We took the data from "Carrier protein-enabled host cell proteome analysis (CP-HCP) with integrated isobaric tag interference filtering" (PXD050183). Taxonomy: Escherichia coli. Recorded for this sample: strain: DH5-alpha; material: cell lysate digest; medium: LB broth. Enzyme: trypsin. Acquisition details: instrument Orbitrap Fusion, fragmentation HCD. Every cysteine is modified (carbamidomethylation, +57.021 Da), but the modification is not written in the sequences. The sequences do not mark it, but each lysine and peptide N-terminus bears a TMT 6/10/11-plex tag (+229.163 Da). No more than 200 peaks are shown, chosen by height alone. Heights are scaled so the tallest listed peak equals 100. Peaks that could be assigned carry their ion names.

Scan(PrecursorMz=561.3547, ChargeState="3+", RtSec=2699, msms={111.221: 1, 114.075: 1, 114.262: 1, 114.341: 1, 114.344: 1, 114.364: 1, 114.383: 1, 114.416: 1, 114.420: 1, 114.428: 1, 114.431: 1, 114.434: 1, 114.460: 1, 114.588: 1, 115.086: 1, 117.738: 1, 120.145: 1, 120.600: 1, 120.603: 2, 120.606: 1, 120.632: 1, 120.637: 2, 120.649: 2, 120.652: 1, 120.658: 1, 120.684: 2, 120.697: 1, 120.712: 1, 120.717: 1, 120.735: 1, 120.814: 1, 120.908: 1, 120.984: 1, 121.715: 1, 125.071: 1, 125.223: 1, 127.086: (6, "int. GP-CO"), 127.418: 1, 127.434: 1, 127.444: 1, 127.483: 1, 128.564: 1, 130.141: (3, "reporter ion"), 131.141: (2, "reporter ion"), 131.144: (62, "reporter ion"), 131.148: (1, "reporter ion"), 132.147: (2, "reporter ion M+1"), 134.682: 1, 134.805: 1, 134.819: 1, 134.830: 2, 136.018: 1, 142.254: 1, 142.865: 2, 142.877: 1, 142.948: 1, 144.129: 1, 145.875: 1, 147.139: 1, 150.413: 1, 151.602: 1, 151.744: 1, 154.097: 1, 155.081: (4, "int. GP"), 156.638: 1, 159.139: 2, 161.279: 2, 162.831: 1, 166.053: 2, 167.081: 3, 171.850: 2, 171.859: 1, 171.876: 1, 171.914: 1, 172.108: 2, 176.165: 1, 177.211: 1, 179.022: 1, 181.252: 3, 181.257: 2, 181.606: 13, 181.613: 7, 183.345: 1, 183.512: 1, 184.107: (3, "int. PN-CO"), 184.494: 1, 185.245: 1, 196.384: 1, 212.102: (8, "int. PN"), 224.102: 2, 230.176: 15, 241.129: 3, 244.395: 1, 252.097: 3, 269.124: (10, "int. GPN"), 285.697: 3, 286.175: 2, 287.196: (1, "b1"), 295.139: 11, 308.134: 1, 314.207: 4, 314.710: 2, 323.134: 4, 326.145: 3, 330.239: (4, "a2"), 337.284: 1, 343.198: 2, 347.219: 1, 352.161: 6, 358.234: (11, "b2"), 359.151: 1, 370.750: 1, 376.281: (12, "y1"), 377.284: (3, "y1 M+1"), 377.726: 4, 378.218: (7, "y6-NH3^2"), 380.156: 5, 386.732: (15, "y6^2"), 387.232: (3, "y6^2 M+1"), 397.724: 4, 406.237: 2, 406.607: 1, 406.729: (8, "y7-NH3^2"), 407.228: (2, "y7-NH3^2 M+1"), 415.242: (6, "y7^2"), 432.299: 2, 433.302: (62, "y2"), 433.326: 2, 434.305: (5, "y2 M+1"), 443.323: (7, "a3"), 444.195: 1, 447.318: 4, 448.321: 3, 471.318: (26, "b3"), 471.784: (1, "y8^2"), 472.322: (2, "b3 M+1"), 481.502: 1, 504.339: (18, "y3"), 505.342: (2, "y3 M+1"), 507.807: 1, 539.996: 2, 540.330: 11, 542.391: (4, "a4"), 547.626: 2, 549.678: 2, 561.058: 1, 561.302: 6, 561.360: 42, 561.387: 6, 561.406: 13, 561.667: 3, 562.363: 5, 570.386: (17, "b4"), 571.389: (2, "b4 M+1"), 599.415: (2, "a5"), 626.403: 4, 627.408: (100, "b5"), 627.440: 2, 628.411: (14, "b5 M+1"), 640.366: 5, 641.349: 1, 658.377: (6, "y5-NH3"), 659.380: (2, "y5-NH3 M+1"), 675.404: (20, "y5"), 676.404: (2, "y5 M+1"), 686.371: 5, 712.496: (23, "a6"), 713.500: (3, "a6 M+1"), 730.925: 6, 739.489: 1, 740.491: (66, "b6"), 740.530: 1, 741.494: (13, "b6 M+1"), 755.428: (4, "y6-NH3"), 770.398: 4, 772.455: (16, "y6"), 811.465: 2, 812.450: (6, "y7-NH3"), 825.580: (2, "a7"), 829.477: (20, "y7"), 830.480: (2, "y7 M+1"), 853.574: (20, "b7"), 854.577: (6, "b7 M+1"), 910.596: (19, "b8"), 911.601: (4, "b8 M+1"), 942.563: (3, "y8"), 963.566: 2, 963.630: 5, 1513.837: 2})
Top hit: GAIVGIIGPNGAGK
P(correct): 0.99
Modified residues: only the fixed ones | Formula: C70[13C]8H134N18[15N]2O20 | Calculated mass: 1681.0292 Da | Intensity explained: 66% | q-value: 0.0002 | Protein match: Energy-dependent translational throttle protein EttA (ettA, P0A9W4)